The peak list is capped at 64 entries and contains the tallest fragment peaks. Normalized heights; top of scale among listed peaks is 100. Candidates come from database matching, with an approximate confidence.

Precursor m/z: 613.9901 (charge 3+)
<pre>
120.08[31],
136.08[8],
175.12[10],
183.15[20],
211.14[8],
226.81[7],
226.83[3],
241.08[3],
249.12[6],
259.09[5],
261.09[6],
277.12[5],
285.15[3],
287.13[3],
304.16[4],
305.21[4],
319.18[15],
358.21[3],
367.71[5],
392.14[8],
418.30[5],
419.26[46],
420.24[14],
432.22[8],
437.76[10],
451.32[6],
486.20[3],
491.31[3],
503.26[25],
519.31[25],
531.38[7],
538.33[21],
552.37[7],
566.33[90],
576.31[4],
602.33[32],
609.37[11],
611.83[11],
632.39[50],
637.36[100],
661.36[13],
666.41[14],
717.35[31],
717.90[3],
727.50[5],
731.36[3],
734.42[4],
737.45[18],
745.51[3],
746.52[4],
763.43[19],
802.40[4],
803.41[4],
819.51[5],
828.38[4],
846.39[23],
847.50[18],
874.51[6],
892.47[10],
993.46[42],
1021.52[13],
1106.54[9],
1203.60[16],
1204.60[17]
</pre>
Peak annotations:
* 175.12 = y(1)
* 304.16 = y(2)
* 432.22 = y(3)
* 503.26 = y(4)
* 602.33 = y(5)
* 717.35 = y(6)
* 846.39 = y(7)
* 993.46 = y(8)
* 1106.54 = y(9)
* 1203.60 = y(10)
* 419.26 = b(1)
* 566.33 = b(2)
* 637.36 = b(3)
* 734.42 = b(4)
* 847.50 = b(5)
* 287.13 = y(2)-NH3
* 828.38 = y(7)-H2O
* 538.33 = a(2)
* 609.37 = a(3)
* 819.51 = a(5)
* 183.15 = int(PI-CO)
* 211.14 = int(PI)
* 249.12 = int(FE-CO)
* 277.12 = int(FE)
* 358.21 = int(PIF)
* 392.14 = int(FED)
* 120.08 = immonium F
* 305.21 = tag ion
* 1204.60 = y(10) iso1
Putative peptide: (tmtpro)-NFAPIFEDVAQER (99%)
PTMs: a TMTpro tag on the N-terminus; Chemical formula: C77[13C]7H127N19[15N]2O25; Precursor mass error: -0.2 ppm; Explained intensity: 65%; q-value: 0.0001; Measured neutral mass: 1838.948 Da
Likely interfering peptide: (tmtpro)-DVLMEEIVANYHANTK(tmtpro), charge 4, m/z 614.58; its peaks: y(1) 451.32, b(2) 519.31, y(2) 552.37, b(3) 632.39, y(3) 666.41, y(4) 737.45, b(4) 763.43, y(5) 874.51, b(5) 892.47, b(6) 1021.52

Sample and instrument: Protease for the digest: trypsin. Data acquired on Orbitrap Fusion Lumos.